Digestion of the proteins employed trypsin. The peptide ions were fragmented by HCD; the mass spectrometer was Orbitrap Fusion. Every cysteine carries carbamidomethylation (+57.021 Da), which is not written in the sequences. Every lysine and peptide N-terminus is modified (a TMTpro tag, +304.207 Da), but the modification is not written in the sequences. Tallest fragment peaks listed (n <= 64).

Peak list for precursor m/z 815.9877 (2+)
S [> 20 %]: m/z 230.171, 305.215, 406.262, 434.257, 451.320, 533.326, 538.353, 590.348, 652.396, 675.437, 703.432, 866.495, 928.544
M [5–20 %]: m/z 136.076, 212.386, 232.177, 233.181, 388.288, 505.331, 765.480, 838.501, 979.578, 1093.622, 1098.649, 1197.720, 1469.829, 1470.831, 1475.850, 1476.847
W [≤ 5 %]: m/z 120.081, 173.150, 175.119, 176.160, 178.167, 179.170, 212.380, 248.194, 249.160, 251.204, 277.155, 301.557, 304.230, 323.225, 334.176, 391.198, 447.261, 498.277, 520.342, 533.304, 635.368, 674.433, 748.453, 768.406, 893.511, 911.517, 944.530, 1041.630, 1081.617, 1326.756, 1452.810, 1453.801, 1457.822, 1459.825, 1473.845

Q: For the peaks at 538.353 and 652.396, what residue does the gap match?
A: Gap of 114.043 observed, consistent with residue mass 114.043 for asparagine (N).

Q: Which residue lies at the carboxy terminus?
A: Lysine, symbol K.

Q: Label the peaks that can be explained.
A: 451.320 y1 +K, 538.353 y2 +S, 652.396 y3 +N, 765.480 y4 +L, 928.544 y5 +Y, 1041.630 y6 +I, 1098.649 y7 +G, 1197.720 y8 +V, 434.257 b1 +E, 533.326 b2 +V, 590.348 b3 +G, 703.432 b4 +I, 866.495 b5 +Y, 979.578 b6 +L, 1093.622 b7 +N, 520.342 y2-18, 635.368 y3-17, 748.453 y4-17, 911.517 y5-17, 1081.617 y7-17, 406.262 a1, 505.331 a2, 675.437 a4, 838.501 a5, 249.160 int(IY-28), 277.155 int(IY), 334.176 int(GIY), 391.198 int(YLN), 447.261 int(GIYL), 136.076 imm(Y), 305.215 tag ion

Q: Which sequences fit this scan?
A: EVGIYLNSK
How sure: 0.99

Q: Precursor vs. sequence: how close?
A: Calculation gives m/z 815.9866, hence an error of +1.3 ppm.

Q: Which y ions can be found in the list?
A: y1, y2, y3, y4, y5, y6, y7 and y8.